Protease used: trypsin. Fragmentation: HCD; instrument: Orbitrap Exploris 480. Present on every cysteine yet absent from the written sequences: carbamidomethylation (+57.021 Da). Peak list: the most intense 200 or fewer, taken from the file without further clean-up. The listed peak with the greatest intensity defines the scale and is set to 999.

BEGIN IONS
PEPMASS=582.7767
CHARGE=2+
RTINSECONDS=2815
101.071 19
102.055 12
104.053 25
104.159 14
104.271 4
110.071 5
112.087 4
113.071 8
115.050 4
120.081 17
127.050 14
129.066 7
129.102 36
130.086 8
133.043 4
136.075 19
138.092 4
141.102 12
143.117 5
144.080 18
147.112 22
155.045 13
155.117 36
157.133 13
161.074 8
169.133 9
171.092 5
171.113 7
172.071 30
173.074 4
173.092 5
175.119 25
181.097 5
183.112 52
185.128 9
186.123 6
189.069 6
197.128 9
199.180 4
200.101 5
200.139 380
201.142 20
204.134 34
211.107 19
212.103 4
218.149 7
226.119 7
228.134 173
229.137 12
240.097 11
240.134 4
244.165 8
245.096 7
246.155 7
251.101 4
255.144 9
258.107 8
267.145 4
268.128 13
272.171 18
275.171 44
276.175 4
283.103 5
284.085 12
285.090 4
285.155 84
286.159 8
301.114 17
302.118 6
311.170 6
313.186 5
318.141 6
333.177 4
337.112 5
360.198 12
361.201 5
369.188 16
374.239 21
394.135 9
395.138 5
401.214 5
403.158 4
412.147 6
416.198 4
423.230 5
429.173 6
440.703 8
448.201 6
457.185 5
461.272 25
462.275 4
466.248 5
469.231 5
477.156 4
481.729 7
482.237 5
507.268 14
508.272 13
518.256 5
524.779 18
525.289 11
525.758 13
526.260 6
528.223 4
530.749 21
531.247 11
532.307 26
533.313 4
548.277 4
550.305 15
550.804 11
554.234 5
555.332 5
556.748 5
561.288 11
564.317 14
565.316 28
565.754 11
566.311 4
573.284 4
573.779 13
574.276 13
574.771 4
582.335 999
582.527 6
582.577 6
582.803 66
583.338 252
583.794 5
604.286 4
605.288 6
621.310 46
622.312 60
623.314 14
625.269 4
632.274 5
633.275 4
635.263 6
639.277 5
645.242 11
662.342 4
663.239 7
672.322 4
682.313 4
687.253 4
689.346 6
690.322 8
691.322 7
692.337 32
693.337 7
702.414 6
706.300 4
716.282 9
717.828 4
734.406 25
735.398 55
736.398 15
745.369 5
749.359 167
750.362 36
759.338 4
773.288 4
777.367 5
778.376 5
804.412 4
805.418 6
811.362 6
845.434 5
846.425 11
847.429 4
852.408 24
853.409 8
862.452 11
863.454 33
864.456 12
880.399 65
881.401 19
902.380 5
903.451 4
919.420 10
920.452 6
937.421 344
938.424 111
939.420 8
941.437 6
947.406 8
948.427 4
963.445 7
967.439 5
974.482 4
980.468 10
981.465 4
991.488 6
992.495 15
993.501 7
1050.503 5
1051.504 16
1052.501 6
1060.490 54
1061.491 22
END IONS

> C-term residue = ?
Lysine, written K.

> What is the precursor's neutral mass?
By the relation M = (m/z − 1.00728) × 2, M is 1163.539 Da.

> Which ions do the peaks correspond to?
ion	m/z
y1	147.112
y2	204.134
y3	275.171
y4	374.239
y5	461.272
y6	532.307
y7	692.337
y8	749.359
y9	880.399
y9²⁺	440.703
y10	937.421
y11	1050.503
y11²⁺	525.758
b2	228.134
b3	285.155
b4	416.198
y1-H2O	129.102
y1-NH3	130.086
y2-H2O	186.123
b2-NH3	211.107
b3-H2O	267.145
b3-NH3	268.128
b7-NH3	687.253
a2	200.139
internal AG-CO	101.071
internal AG	129.066
internal LG-CO	143.117
internal GM-CO	161.074
internal LG	171.113
internal GM	189.069
M immonium	104.053
C(cam) immonium	133.043
a2 M+1	201.142
b2 M+1	229.137
y3 M+1	276.175
b3 M+1	286.159
y5 M+1	462.275
y11²⁺ M+1	526.260
y6 M+1	533.313
y7 M+1	693.337
y8 M+1	750.362
y9 M+1	881.401
y10 M+1	938.424
y10 M+2	939.420

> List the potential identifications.
NLGMGCASVAGK 0.99
Probably mixed in: GNEQINFNAR (2+), giving b2 172.071, y1 175.119, y2 246.155, b3 301.114, y3 360.198, b4 429.173, y4 507.268, y5 621.310, y7 862.452, y8 991.488